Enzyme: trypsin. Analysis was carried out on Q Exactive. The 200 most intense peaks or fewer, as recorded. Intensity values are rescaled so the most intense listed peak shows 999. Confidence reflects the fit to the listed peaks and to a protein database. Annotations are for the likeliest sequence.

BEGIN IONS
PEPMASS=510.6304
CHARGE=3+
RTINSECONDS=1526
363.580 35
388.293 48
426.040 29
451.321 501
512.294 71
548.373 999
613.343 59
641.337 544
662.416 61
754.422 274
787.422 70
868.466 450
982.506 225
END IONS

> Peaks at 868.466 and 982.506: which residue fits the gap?
With a residue mass of 114.043, asparagine (N) matches the gap of 114.040.

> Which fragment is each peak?
y1 = 451.321, b4 = 512.294, y2 = 548.373, a5 = 613.343, b5 = 641.337, y3 = 662.416, b6 = 754.422, b7 = 868.466, b8 = 982.506

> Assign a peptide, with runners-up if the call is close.
#1 IRQNEINNPK(tmtpro) | 99%

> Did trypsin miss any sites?
Uncut after R2; total 1.

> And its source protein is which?
Splicing factor 3A subunit 1 (SF3A1, Q15459), residues 71 to 80.

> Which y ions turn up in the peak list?
y1, y2 and y3.